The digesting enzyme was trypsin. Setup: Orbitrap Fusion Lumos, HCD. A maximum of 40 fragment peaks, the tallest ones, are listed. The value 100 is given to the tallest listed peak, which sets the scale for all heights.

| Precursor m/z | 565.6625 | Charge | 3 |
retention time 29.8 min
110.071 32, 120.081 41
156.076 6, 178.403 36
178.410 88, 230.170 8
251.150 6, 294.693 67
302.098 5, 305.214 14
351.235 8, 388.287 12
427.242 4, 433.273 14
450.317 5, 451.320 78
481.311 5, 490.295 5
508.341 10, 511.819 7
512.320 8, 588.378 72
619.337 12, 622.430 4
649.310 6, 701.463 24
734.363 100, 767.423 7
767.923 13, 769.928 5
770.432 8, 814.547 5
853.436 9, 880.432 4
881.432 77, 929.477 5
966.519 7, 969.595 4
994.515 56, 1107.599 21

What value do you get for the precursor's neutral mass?
Evaluating 3 × (m/z − 1.00728) gives 1693.966 Da.

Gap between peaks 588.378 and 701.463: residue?
The difference is 113.085, which corresponds to leucine or isoleucine (L/I), residue mass 113.084.

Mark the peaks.
- b4, 734.363
- y1, 451.320
- b5, 881.432
- y2, 588.378
- y2^2, 294.693
- b6, 994.515
- F immonium, 120.081
- H immonium, 110.071
- y3, 701.463
- b7, 1107.599
- b1, 433.273
- cleaved tag, 305.214
- b3, 619.337
- a5, 853.436
- y3^2, 351.235
- a6, 966.519
- LH internal, 251.150
- b2, 490.295
- y4, 814.547
- y5^2, 481.311
- GED internal, 302.098

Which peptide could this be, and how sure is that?
[+304.2071]-QGEDFLLHK[+304.2071] [0.99]

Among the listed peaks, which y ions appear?
y1, y2, y3, y4 and y5.

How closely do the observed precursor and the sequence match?
Error +0.5 ppm vs. calculated m/z 565.6622.

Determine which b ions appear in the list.
b1, b2, b3, b4, b5, b6 and b7.

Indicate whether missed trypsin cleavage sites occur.
No site was missed.